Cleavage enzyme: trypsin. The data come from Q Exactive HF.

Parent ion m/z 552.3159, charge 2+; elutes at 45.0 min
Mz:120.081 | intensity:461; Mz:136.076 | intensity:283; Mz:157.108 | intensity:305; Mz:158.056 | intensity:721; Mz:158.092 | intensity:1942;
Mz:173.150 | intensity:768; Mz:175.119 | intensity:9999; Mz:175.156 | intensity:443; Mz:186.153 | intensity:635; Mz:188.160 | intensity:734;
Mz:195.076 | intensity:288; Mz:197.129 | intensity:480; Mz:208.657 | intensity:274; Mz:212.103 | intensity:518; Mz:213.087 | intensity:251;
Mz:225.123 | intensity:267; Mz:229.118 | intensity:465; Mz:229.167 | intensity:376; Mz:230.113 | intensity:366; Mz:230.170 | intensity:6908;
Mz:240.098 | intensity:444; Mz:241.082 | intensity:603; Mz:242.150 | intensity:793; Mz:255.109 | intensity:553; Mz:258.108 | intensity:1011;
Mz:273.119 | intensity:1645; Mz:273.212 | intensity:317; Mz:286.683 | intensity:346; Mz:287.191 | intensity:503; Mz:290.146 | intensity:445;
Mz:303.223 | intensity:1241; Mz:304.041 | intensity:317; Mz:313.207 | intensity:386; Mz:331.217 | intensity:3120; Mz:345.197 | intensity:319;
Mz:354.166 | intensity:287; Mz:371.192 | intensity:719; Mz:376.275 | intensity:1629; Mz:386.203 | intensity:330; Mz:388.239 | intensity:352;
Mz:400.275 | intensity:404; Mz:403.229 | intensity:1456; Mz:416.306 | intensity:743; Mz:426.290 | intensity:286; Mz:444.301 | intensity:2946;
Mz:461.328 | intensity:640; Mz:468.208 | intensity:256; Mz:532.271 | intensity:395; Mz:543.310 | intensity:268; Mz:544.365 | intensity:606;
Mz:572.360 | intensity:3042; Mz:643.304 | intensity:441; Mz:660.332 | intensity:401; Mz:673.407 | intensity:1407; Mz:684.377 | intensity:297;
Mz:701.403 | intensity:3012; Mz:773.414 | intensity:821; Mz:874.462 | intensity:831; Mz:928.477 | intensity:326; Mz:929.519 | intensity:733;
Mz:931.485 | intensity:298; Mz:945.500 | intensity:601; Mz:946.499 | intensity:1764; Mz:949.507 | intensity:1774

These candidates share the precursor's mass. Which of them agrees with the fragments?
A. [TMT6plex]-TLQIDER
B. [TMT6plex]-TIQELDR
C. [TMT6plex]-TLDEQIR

Best fit: B
Matched b and y ions by option: 8 for A, 11 for B and 6 for C.

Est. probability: 0.99
Annotated peaks:
175.119  y1
230.170  intact tag
331.217  b1
572.360  b3
701.403  b4
444.301  b2
158.092  y1-NH3
273.119  y2-NH3
403.229  y3
673.407  a4
303.223  a1
258.108  QE internal
773.414  y6
242.150  IQ internal
416.306  a2
929.519  b6
371.192  IQE internal
544.365  a3
229.118  LD internal
290.146  y2
240.098  QE-H2O internal
643.304  y5-NH3
660.332  y5
532.271  y4
230.113  QE-CO internal
386.203  y3-NH3
157.108  y1-H2O
684.377  b4-NH3
426.290  b2-H2O
543.310  precursor-H2O++